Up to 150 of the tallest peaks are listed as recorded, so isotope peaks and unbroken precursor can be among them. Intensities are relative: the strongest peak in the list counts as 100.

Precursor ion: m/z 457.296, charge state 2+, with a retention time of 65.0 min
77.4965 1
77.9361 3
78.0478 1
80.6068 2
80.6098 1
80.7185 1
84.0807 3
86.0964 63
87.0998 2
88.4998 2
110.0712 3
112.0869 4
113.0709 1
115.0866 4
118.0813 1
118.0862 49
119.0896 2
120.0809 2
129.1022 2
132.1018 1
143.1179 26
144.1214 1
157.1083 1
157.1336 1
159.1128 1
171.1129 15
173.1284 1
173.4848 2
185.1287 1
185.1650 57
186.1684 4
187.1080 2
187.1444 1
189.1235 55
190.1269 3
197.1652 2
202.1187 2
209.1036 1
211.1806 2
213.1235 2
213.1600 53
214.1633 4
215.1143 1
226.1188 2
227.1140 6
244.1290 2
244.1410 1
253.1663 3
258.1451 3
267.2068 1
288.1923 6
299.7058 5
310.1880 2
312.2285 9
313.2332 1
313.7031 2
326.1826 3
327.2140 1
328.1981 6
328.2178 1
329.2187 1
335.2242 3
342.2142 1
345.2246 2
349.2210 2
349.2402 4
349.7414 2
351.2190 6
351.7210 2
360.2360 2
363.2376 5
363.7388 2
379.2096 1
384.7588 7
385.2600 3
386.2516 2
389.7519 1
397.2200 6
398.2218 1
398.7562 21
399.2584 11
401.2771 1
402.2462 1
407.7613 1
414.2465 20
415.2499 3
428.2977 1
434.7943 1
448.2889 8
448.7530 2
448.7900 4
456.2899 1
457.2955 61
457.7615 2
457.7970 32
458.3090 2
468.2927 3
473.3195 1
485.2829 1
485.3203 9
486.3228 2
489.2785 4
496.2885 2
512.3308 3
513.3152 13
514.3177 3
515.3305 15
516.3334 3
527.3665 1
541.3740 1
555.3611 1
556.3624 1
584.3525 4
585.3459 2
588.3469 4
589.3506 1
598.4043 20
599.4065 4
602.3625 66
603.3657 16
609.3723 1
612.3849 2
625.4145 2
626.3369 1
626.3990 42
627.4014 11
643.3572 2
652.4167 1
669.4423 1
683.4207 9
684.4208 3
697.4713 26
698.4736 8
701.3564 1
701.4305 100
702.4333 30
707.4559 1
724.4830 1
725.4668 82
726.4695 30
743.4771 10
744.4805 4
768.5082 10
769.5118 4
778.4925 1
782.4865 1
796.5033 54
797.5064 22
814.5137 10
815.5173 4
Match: GLSRVLVAV 95%
Formula: C41H76N12O11 | Backbone bonds with an ion: 7 of 8 | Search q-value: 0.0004 | Species: Homo sapiens | Stretches of unproven order: G1-L2
Assigned peaks:
* 86.0964 = L/I immonium
* 87.0998 = L/I immonium 13C
* 112.0869 = R-NH3 immonium
* 118.0862 = y1
* 119.0896 = y1 13C
* 143.1179 = a2
* 144.1214 = a2 13C
* 171.1129 = b2
* 185.1650 = internal-VL-CO
* 186.1684 = internal-VL-CO 13C
* 189.1235 = y2
* 190.1269 = y2 13C
* 213.1600 = internal-VL
* 214.1633 = internal-VL 13C
* 244.1410 = internal-SR
* 258.1451 = b3
* 288.1923 = y3
* 312.2285 = internal-VLV
* 313.2332 = internal-VLV 13C
* 313.7031 = b6(2+)
* 363.2376 = b7(2+)
* 363.7388 = b7(2+) 13C
* 386.2516 = a4
* 389.7519 = b8-H2O(2+)
* 397.2200 = b4-NH3
* 398.2218 = b4-NH3 13C
* 398.7562 = b8(2+)
* 399.2584 = b8(2+) 13C
* 401.2771 = y4
* 414.2465 = b4
* 415.2499 = b4 13C
* 448.2889 = parent-H2O(2+)
* 448.7900 = parent-H2O(2+) 13C
* 456.2899 = internal-LSRV
* 457.2955 = parent(2+)
* 457.7970 = parent(2+) 13C
* 485.3203 = a5
* 486.3228 = a5 13C
* 496.2885 = b5-NH3
* 513.3152 = b5
* 514.3177 = b5 13C
* 598.4043 = a6
* 599.4065 = a6 13C
* 609.3723 = b6-NH3
* 626.3990 = b6
* 627.4014 = b6 13C
* 697.4713 = a7
* 698.4736 = a7 13C
* 707.4559 = b7-H2O
* 725.4668 = b7
* 726.4695 = b7 13C
* 743.4771 = y7
* 744.4805 = y7 13C
* 768.5082 = a8
* 769.5118 = a8 13C
* 778.4925 = b8-H2O
* 796.5033 = b8
* 797.5064 = b8 13C

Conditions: The origin of the sample is Homo sapiens. Conditions of this sample: run type: fraction series; strain: SK-N-MC expressing HLA-A*02:01; material: cells; health: Ewing sarcoma; treatment: interferon gamma; dose: 100 IU/mL; time: 24 h; extract: HLA class I peptides (bb7.2 immunoprecipitation); fraction: 3. Prep note: protease digestion skipped. Fragment spectra were generated by HCD and measured on Orbitrap Fusion.